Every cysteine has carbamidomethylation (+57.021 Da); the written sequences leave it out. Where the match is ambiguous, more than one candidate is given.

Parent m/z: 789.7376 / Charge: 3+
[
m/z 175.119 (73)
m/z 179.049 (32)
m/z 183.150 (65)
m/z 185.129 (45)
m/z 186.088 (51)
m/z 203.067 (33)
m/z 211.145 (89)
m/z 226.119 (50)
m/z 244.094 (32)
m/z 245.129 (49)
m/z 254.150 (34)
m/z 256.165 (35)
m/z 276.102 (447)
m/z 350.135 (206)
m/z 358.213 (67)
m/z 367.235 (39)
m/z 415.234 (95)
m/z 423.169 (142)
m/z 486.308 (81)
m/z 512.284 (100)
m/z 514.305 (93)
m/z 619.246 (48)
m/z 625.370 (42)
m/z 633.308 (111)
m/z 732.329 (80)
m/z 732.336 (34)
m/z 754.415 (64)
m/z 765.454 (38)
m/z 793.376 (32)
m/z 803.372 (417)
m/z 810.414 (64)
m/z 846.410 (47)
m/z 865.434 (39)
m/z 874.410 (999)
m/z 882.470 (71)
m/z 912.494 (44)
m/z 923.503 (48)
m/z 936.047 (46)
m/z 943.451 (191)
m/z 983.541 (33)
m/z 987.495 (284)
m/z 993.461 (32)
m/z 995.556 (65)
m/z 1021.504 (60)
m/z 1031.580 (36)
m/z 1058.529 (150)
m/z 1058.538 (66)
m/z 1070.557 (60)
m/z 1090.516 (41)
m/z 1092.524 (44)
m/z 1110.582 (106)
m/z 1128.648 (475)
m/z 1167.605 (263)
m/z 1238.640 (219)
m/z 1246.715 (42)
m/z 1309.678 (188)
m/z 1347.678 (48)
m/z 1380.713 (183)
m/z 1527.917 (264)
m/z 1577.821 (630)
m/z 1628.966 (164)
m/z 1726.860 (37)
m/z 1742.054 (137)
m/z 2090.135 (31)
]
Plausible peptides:
1. M(+15.99)RDEALAAIAAAGDLQELHEVK [almost certain]
Modified residues: oxidation on M1
Molecular formula: C100H167N29O35S
Precursor mass error: +0.4 ppm
Explained intensity: 44%
Backbone bonds with an ion: 14 of 21
Protein match: Phenylalanine--tRNA ligase alpha subunit (pheS, A0ABY3ZAG5)
Position in protein: 24-45
Organism: Streptomyces rimosus
Order taken from the database: M1-A5, H19-K22
Peaks accounted for:
- int. AL, 185.13
- int. AGD, 244.09
- int. ALA, 256.17
- y4, 512.28
- b5, 619.25
- y5, 625.37
- b6, 732.34
- y6, 754.42
- b7, 803.37
- b8-CH4SO, 810.41
- a8, 846.41
- b8, 874.41
- y7, 882.47
- b9-CH4SO, 923.50
- b9, 987.50
- y8, 995.56
- b10, 1058.53
- y9, 1110.58
- y10, 1167.61
- y11, 1238.64
- y12, 1309.68
- y13, 1380.71

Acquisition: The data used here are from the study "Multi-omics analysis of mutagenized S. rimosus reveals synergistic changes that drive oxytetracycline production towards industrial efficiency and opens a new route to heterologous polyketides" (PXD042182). Sample source (organism): Streptomyces rimosus subsp. rimosus. Experimental condition: material: cells. For digestion, trypsin was used. Spectrometer: Q Exactive HF. Fragments with a clear isotope pattern were recalculated as singly charged ions.